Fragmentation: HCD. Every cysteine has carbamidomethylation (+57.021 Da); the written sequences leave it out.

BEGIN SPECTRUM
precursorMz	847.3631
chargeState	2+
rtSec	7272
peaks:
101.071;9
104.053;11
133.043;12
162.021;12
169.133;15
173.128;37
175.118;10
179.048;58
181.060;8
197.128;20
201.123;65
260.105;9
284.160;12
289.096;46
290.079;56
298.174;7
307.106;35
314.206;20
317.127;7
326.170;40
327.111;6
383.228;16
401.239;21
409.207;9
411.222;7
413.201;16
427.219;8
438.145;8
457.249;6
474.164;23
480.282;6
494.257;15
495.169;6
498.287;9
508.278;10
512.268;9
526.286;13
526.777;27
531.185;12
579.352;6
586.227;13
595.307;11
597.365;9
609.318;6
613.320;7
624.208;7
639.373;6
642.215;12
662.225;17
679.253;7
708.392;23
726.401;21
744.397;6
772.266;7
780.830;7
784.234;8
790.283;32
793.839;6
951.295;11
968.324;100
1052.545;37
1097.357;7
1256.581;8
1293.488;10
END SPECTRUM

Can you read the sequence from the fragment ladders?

Precursor at m/z 847.3631 and 2+, hence neutral mass 1692.712 Da.

y series, C-terminal end first, starting from the mass of water plus a proton (19.018):
y1 179.048: +160.030 = C(+57.02)
y2 307.106: +128.058 = Q
y3 438.145: +131.039 = M
y4 495.169: +57.024 = G
y5 624.208: +129.039 = E
y6 784.234: +160.026 = C(+57.02)
y8 968.324: +184.090 = a gap that may be P + S (this step gives no order)
y9 1097.357: +129.033 = E
y11 1293.488: +196.131 = a gap that may be P + V (this step gives no order)
Last y ion to whole peptide (MH+): 400.23 = an unassigned stretch

The b-ion series, read from the N-terminus, with a start of 1.007 (one proton):
b2 201.123: +200.116 = a gap that may be L/I + S, or T + V (this step gives no order)
b3 314.206: +113.083 = L/I
b4 401.239: +87.033 = S
b5 498.287: +97.048 = P
b7 726.401: +228.114 = a gap that may be D + L/I, or E + V (this step gives no order)
b? 1256.581: +530.180 = an unassigned stretch
MH+ less water exceeds the last b ion by 419.13, corresponding to an unassigned stretch

Across the two ladders, b 498.287 to the complement of y 1097.357: 99.08 = V

Sequence with mass gaps: [200.116]LSPVE[184.090]CEGMQC. Any L could be I.

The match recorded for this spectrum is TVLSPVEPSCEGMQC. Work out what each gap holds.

The gap of 200.116 is TV, calculated 200.116.
The gap of 184.090 is PS, calculated 184.085.
Calculated mass 1692.716 Da; observed 1692.712 Da.

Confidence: firm
Fragment assignments: 101.071 (imm. Q); 104.053 (imm. M); 133.043 (imm. C(cam)); 169.133 (internal PV-CO); 173.128 (a2); 179.048 (y1); 197.128 (internal PV); 201.123 (b2); 260.105 (internal MQ); 284.160 (internal SPV); 289.096 (y2-H2O); 290.079 (y2-NH3); 298.174 (internal LSP); 307.106 (y2); 314.206 (b3); 317.127 (internal GMQ); 326.170 (internal PVE); 383.228 (b4-H2O); 401.239 (b4); 413.201 (internal SPVE); 438.145 (y3); 474.164 (internal EPSC); 480.282 (b5-H2O); 495.169 (y4); 498.287 (b5); 531.185 (internal PSCEG); 579.352 (b6-H2O); 624.208 (y5); 662.225 (internal PSCEGM); 708.392 (b7-H2O); 726.401 (b7); 784.234 (y6); 951.295 (y8-NH3); 968.324 (y8); 1097.357 (y9); 1256.581 (b12); 1293.488 (y11)